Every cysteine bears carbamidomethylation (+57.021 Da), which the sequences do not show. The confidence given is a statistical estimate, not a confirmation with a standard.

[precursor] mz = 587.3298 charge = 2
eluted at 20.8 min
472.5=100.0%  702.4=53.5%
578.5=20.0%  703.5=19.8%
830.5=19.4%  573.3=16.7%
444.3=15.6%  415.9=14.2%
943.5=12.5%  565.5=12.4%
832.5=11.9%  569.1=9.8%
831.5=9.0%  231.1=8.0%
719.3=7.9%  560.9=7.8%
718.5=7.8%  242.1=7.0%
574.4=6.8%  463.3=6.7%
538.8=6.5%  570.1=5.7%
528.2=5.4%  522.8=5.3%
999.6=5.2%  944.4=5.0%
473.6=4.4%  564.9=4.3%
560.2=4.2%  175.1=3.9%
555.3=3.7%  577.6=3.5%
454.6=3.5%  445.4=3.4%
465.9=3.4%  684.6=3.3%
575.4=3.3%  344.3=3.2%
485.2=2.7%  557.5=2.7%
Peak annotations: 175.1: y1, 231.1: b2, 344.3: b3, 415.9: y7^2+, 444.3: y4, 445.4: y4 isotope, 463.3: y8-H2O^2+, 472.5: y8^2+, 555.3: y5-H2O, 573.3: y5, 574.4: y5 isotope, 578.5: parent-H2O^2+, 702.4: y6, 703.5: y6 isotope, 830.5: y7, 831.5: y7 isotope, 943.5: y8, 944.4: y8 isotope, 999.6: b9
ID: TELKEEGIVR
Chance of being right: 0.99
Modifications: none; Molecular formula: C50H88N14O18; Theoretical neutral mass: 1172.6401 Da; Matched intensity: 73%; Bond coverage: 6 of 9; Protein: Elongation initiation factor 2 alpha subunit, putative (Tb03.27C5.290, Q57ZM2); Taxon: Trypanosoma brucei; Neutral mass: 1172.645 Da; Residues whose order the peaks leave open: T1-E2, G7-V9

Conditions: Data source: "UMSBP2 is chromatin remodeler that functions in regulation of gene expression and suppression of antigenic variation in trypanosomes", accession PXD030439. The biological source of the sample is Trypanosoma brucei. The study examines whether the Trypanosoma brucei zinc-finger protein UMSBP2 acts as a chromatin remodeler. Proteins binding UMSBP2 were captured from cell lysate on an affinity column carrying UMSBP2, eluted with high salt, separated by SDS-PAGE, and gel bands were identified by LC-MS/MS. Cell lysate passed over TbUMSBP2 affinity column; high-salt eluates separated by SDS-PAGE, bands excised and trypsin-digested; peptides analysed by LC-MS/MS on LTQ Orbitrap. Recorded for this sample: material: cell lysate; treatment: affinity pull-down with TbUMSBP2 bait; extract: high-salt eluate, SDS-PAGE gel band, tryptic digest. The digesting enzyme was trypsin. Instrument: LTQ Orbitrap, CID. Fragments were measured at unit resolution, so match them within 0.5 m/z.